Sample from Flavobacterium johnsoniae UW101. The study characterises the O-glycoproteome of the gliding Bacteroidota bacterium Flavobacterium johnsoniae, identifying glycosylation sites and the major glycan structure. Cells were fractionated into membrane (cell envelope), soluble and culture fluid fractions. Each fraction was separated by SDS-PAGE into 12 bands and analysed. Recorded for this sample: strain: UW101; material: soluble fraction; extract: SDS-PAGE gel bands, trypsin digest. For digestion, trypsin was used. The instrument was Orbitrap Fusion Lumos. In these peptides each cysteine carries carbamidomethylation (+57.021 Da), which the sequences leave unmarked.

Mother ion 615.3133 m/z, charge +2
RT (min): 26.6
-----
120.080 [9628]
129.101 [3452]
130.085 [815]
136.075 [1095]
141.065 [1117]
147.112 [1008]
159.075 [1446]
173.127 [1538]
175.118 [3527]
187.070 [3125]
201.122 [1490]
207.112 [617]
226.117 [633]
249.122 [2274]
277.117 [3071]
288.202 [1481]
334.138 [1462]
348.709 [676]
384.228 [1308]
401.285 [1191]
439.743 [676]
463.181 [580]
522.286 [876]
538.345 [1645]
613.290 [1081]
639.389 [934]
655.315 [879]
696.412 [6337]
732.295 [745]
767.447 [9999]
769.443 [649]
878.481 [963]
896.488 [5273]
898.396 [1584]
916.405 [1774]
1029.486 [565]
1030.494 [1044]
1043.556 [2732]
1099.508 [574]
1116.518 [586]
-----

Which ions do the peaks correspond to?
Imm-F 120.080
a2 159.075
y1 175.118
b2 187.070
int EF-CO 249.122
int EF 277.117
y2 288.202
b3 334.138
y6 2+ 348.709
y7 2+ 384.228
y3 401.285
y8-H2O 2+ 439.743
b4 463.181
y9 2+ 522.286
y4 538.345
y5 639.389
y6 696.412
y7 767.447
y8-H2O 878.481
y8 896.488
y9 1043.556

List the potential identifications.
GEFEAGTHILR, almost certain

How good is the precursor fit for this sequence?
We calculate m/z 615.3173, so the error is -6.5 ppm.

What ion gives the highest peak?
You are looking at y7 at m/z 767.447, which corresponds to the last 7 residues (AGTHILR), charge 1+.